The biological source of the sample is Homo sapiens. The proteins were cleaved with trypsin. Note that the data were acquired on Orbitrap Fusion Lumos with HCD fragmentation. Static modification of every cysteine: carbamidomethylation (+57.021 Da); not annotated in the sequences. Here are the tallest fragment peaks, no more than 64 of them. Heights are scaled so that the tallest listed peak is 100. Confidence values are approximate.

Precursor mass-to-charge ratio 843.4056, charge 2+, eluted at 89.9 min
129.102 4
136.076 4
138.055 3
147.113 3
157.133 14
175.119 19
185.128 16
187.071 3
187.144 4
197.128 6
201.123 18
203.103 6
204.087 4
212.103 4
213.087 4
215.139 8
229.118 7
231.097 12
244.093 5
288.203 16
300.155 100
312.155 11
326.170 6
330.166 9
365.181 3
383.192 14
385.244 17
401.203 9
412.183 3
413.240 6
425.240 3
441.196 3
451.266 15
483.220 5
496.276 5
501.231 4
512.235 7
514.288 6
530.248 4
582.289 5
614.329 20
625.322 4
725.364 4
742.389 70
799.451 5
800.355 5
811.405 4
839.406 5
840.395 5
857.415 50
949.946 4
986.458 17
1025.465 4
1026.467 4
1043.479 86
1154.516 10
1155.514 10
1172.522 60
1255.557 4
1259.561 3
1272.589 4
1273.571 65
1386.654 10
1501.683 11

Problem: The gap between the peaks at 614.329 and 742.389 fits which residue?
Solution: Gap: 128.060 | Match: glutamine (Q) | Residue mass: 128.059

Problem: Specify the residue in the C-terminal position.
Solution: Arginine (R).

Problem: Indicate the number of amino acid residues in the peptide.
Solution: 14 amino acid residues.

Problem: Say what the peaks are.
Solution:
175.12,y1 +R
288.20,y2 +L
451.27,y3 +Y
614.33,y4 +Y
742.39,y5 +Q
857.42,y6 +D
986.46,y7 +E
1043.48,y8 +G
1172.52,y9 +Q[Deamidated]
1273.57,y10 +T
1386.65,y11 +L
1501.68,y12 +N[Deamidated]
185.13,b2 +LA
300.16,b3 +N[Deamidated]
413.24,b4 +L
514.29,b5 +T
725.36,y5-NH3
839.41,y6-H2O
840.40,y6-NH3
1025.47,y8-H2O
1154.52,y9-H2O
1255.56,y10-H2O
496.28,b5-H2O
625.32,b6-H2O
157.13,a2
385.24,a4
187.07,AN[Deamidated] internal
187.14,LT-CO internal
197.13,LT-H2O internal
201.12,N[Deamidated]L-CO internal
203.10,TQ[Deamidated]-CO internal
213.09,TQ[Deamidated]-H2O internal
215.14,LT internal
229.12,N[Deamidated]L internal
231.10,TQ[Deamidated] internal
244.09,DQ internal
312.16,N[Deamidated]LT-H2O internal
330.17,N[Deamidated]LT internal
401.20,AN[Deamidated]LT internal
136.08,Y immonium
1026.47,y8-H2O M+1
1155.51,y9-H2O M+1

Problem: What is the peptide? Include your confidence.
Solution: LAN[Deamidated]LTQ[Deamidated]GEDQYYLR - 99%